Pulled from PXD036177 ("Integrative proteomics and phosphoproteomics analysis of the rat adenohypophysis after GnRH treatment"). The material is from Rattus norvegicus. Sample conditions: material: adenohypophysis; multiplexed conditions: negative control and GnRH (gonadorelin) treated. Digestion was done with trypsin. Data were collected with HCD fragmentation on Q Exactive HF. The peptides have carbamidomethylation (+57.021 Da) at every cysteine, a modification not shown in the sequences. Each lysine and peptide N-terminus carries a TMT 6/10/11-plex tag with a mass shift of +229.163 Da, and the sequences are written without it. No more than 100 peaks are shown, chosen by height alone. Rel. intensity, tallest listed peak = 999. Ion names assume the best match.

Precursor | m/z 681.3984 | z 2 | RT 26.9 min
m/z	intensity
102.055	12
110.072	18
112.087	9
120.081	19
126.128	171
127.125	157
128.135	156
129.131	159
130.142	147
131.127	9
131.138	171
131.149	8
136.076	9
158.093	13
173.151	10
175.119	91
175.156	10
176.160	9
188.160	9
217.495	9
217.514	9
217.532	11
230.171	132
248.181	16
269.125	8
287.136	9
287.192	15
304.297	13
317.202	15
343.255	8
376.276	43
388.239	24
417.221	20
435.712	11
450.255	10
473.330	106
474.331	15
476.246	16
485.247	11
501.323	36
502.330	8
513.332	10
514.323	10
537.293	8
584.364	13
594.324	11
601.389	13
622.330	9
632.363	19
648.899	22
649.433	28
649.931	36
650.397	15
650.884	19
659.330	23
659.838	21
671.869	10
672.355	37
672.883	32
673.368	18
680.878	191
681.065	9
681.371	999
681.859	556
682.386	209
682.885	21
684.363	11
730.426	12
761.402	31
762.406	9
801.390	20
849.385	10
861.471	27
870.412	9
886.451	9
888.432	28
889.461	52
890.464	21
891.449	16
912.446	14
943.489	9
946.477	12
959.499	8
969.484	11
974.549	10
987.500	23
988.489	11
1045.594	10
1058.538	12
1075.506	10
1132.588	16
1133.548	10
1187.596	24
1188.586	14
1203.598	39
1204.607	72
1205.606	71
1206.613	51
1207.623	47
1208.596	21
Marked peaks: 376.276 [y1 +K], 473.330 [y2 +P], 601.389 [y3 +Q], 730.426 [y4 +Q[Deamidated]], 861.471 [y5 +M], 974.549 [y6 +L], 1045.594 [y7 +A], 317.202 [b1 +S], 388.239 [b2 +A], 501.323 [b3 +L], 632.363 [b4 +M], 761.402 [b5 +Q[Deamidated]], 889.461 [b6 +Q], 584.364 [y3-NH3], 969.484 [b7-NH3], 672.883 [precursor-NH3(2+)], 230.171 [tag ion], 126.128 [reporter ion], 127.125 [reporter ion], 128.135 [reporter ion], 129.131 [reporter ion], 130.142 [reporter ion], 131.138 [reporter ion], 131.149 [reporter ion], 474.331 [y2 iso1], 502.330 [b3 iso1], 762.406 [b5 iso1], 890.464 [b6 iso1]
Shortlist:
1) SALMQ[Deamidated]QPK	0.99
Modifications: deamidation on Q5
Elemental formula: C54[13C]8H106N12[15N]2O17S
Monoisotopic mass: 1360.7790 Da
Matched intensity: 33%
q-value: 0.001
From protein: Peptidylglycine alpha-amidating monooxygenase (Pam, P14925)
Position in protein: 376-383
Precursor neutral mass: 1360.782 Da